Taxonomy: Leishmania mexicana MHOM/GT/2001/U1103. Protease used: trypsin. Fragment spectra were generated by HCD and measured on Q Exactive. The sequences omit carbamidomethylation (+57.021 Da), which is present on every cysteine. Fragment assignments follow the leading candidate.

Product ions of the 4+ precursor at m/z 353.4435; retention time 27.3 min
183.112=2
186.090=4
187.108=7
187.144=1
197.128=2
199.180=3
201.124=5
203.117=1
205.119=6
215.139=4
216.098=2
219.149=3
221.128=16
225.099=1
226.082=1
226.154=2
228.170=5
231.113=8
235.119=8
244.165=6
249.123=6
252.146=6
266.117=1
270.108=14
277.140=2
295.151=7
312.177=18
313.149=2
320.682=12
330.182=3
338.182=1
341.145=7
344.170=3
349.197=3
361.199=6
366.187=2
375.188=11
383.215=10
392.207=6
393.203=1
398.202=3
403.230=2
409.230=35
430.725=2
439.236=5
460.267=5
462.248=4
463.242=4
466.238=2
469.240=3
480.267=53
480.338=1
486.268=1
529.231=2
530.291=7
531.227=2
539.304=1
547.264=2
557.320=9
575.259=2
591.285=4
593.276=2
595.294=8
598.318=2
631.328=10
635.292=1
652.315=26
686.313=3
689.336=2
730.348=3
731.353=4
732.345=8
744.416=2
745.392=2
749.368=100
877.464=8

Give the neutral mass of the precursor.
1409.745 Da, found by subtracting 1.00728 from the m/z and multiplying the difference by 4.

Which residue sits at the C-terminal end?
Arginine [R].

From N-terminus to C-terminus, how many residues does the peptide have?
It contains 13 residues.

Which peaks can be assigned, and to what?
{"312.177": "y2 +HR", "409.230": "y3 +P", "205.119": "y3++", "480.267": "y4 +A", "595.294": "y5 +D", "652.315": "y6 +G", "749.368": "y7 +P", "375.188": "y7++", "877.464": "y8 +K", "439.236": "y8++", "187.108": "b2 +SV", "295.151": "y2-NH3", "392.207": "y3-NH3", "463.242": "y4-NH3", "635.292": "y6-NH3", "731.353": "y7-H2O", "732.345": "y7-NH3", "430.725": "y8-NH3++", "530.291": "y10-H2O++", "183.112": "internal-TV-H2O", "201.124": "internal-TV", "221.128": "internal-FT-CO", "226.154": "internal-KP", "228.170": "internal-VK", "231.113": "internal-FT-H2O", "235.119": "internal-PH", "249.123": "internal-FT", "270.108": "internal-PGD", "341.145": "internal-PGDA", "398.202": "internal-KPGD", "575.259": "internal-PGDAPH"}

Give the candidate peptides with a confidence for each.
SVFTVKPGDAPHR
Match confidence: very high

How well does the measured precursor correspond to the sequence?
Compared with the calculated m/z (353.4427), the error amounts to +2.4 ppm.

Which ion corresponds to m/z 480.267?
Ion y4 is the peak at m/z 480.267: the last 4 residues (APHR), charge 1+.